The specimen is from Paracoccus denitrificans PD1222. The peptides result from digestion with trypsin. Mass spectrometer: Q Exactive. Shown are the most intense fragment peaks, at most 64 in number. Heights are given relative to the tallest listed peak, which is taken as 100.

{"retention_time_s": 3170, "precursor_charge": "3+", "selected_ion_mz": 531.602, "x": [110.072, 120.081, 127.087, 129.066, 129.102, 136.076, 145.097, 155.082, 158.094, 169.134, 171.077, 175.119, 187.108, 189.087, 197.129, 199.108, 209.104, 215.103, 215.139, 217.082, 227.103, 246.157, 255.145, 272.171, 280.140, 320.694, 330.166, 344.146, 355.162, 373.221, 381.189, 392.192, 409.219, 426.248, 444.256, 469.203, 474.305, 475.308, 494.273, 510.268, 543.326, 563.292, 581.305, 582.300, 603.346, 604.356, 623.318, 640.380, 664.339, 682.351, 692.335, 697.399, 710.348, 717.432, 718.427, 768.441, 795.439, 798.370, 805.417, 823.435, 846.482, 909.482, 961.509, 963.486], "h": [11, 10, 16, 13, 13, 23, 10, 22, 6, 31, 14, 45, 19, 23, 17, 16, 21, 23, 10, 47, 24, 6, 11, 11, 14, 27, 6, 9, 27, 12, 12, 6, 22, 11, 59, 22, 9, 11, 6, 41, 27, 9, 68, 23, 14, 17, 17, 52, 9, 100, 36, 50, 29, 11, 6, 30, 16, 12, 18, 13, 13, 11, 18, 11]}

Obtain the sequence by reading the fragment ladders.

For the precursor at m/z 531.602 in charge state 3+, the neutral mass is 1591.784 Da.

y ions, from the C-terminus, starting at water plus a proton (19.018):
y1 175.119: +156.101 = R
y2 246.157: +71.038 = A
y3 409.219: +163.062 = Y
y4 510.268: +101.049 = T
y5 581.305: +71.037 = A
y6 682.351: +101.046 = T
y7 795.439: +113.088 = L/I
y8 909.482: +114.043 = N
From the last y ion up to MH+: 683.31 = an unassigned stretch

Beginning at a proton (1.007), read the b ions from the N-terminus:
b2 217.082: +216.075 = a gap (could be D + T, or E + S, in either order)
b3 330.166: +113.084 = L/I
b(n) 798.370: +468.204 = an unassigned stretch

Given the precursor mass, the b ion at 330.166 and the y ion at 909.482 break bonds that are 354.15 apart: an unassigned stretch

Sequence with mass gaps: <216.075>L<354.15>NLTATYAR. Any L could be I.

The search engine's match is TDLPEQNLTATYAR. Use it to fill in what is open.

216.075: TD, 216.075 by calculation
354.15: PEQ, 354.154 by calculation
The whole peptide comes to 1591.784 Da, against 1591.784 measured.

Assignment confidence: 99%
Marked peaks: y1 (175.119); y2 (246.157); y3 (409.219); y4 (510.268); y5 (581.305); y6 (682.351); y7 (795.439); y8 (909.482); b2 (217.082); b3 (330.166); b7 (798.370); y1-NH3 (158.094); y3-NH3 (392.192); y5-H2O (563.292); y6-H2O (664.339); y11-H2O^2+ (623.318); a2 (189.087); internal PEQ (355.162); internal PEQN (469.203); immonium Y (136.076)
Probably mixed in: AHATLESLAGPVATPR (3+, m/z 530.96): b2 (209.104); y2 (272.171); b3 (280.140); y3 (373.221); b4 (381.189); y4 (444.256); b5 (494.273); y5 (543.326); y6 (640.380); y7 (697.399); b7 (710.348); y8 (768.441); b8 (823.435)